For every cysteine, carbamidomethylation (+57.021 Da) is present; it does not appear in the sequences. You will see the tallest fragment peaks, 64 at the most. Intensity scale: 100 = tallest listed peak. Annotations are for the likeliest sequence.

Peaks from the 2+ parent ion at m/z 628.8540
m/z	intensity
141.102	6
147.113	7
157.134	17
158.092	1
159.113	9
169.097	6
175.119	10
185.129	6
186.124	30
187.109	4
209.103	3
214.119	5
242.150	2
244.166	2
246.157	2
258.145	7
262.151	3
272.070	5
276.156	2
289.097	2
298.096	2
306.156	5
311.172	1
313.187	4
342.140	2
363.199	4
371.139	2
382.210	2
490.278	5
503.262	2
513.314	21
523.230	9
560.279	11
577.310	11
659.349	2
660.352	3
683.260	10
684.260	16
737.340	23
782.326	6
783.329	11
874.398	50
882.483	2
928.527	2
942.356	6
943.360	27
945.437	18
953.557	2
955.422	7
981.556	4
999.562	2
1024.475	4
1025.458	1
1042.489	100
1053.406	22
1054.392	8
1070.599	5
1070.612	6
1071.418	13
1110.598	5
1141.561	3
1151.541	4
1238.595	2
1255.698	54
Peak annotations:
147.113,y1+ +K
276.156,y2+ +E
928.527,y9+
999.562,y10+ +A
1070.599,y11+ +A
187.109,b2+ +SV
258.145,b3+ +A
882.483,b10+
981.556,b11+ +V
1110.598,b12+ +E
169.097,b2-H2O+
311.172,b4-H2O+
159.113,a2+
953.557,a11+
What it could be: {"SVAASARPAAVEK": 0.90}
Modified residues: none
Chemical formula: C53H93N17O18
Precursor error: +4.0 ppm
Matched intensity: 9%
Bonds covered: 6 of 12
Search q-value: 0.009
Protein match: RRM domain-containing protein (nifk-1, Q22135)
Measured neutral mass: 1255.693 Da
Residues the ladder does not order: S1-V2, S5-A10

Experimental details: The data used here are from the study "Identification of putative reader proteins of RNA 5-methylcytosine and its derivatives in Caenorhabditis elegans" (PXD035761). Organism(s): Caenorhabditis elegans. Conditions of this sample: material: whole worm lysate, RNA bait pulldown; time: gravid adult; medium: NGM plates with E. coli HB101. Protease for the digest: trypsin. Data acquired on Q Exactive. Multiply charged fragments may be listed at their singly charged m/z, since the data were charge-deconvoluted.